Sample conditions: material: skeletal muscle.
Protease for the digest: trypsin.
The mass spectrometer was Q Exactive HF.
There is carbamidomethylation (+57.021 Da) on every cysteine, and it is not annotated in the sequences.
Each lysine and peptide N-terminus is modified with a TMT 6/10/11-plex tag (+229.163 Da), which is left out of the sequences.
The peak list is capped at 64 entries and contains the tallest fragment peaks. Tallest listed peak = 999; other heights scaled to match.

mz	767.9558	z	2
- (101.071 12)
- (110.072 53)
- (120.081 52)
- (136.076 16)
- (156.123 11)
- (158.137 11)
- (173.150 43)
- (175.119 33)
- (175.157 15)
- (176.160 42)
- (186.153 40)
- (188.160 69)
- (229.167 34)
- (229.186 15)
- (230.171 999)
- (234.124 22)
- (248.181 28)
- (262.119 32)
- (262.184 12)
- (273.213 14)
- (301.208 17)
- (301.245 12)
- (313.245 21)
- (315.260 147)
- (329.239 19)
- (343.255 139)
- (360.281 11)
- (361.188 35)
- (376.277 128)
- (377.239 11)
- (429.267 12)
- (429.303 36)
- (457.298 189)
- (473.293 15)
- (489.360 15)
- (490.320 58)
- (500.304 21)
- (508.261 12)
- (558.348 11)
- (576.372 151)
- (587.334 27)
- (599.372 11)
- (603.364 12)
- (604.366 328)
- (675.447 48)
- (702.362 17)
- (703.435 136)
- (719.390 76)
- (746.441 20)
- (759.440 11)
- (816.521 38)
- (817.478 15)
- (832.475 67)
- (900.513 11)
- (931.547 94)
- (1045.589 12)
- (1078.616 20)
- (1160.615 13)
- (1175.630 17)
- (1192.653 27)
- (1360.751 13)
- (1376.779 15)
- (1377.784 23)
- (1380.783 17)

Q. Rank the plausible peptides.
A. INFVIDNNK (99%)

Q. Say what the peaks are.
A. {"immonium F": 120.081, "cleaved tag": 230.171, "internal NF-CO": 234.124, "internal NF": 262.119, "a1": 315.260, "b1": 343.255, "internal NFV": 361.188, "y1": 376.277, "a2": 429.303, "b2": 457.298, "y2-NH3": 473.293, "y2": 490.320, "a3": 576.372, "b3-NH3": 587.334, "b3": 604.366, "y4-NH3": 702.362, "b4": 703.435, "y4": 719.390, "p-NH3^2": 759.440, "b5": 816.521, "y5": 832.475, "b6": 931.547, "b7": 1045.589, "y7": 1078.616, "y8-NH3": 1175.630, "y8": 1192.653}

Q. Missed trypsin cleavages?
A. Count: 0.

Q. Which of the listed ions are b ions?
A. b1, b2, b3, b4, b5, b6 and b7.

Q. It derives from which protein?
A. Cold shock domain-containing protein E1 (Csde1, Q91W50), residues 158 to 166.

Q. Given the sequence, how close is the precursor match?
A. The theoretical value, m/z 767.9533, yields a relative error of +3.2 ppm.